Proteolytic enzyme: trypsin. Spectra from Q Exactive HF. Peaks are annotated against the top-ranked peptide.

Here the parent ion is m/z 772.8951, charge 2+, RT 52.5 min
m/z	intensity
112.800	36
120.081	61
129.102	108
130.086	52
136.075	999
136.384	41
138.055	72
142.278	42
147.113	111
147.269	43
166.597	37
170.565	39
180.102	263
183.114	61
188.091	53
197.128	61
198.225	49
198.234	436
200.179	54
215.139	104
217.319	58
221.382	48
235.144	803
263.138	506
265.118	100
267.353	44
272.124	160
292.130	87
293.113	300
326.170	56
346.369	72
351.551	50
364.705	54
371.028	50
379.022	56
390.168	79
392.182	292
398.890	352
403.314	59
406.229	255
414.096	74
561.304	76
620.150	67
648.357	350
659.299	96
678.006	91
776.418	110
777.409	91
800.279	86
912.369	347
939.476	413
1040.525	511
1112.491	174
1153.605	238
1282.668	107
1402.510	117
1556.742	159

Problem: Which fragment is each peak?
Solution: 129.102 y1-H2O | 130.086 y1-NH3 | 136.075 imm(Y) | 147.113 y1 | 197.128 internal LT-H2O | 215.139 internal LT | 235.144 a2 | 263.138 b2 | 265.118 internal TY | 292.130 internal YQ | 293.113 internal YE | 392.182 b3 | 406.229 y4 | 648.357 y6 | 776.418 y7 | 939.476 y8 | 1040.525 y9 | 1153.605 y10 | 1282.668 y11

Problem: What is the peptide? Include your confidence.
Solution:
  VYELTYQLESTAK: firm